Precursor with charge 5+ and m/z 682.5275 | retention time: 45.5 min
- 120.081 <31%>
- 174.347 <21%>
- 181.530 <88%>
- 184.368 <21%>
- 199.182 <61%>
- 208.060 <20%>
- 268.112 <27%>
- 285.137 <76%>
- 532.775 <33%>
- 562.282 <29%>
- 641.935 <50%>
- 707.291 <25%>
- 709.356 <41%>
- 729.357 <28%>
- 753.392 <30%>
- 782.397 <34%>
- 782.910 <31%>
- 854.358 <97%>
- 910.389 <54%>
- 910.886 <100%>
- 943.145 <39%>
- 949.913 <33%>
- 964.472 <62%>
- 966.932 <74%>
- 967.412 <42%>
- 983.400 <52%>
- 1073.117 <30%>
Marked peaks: 120.081 (imm. F), 285.137 (b2), 562.282 (y4), 709.356 (y5), 782.397 (y11 2+), 967.412 (b9)
Peptide matches: {"FHDPSPAQSHTLQANDVFHKQQWFNC[+57.0215]IR": "60%", "something unlisted": "40%"}

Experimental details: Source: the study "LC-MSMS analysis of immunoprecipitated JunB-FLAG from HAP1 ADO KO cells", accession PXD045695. Organism of origin: Homo sapiens. Experimental condition: strain: HAP1; material: cells; genotype: ADO knockout, transfected with JUNB-FLAG plasmid; health: chronic myelogenous leukemia derived cell line; treatment: non-targeting control siRNA; dose: 25 nM siRNA; medium: IMDM; extract: JUNB-FLAG immunoprecipitation (Flag-Trap), Arg-C digest. Spectra were recorded on Orbitrap Eclipse using HCD fragmentation.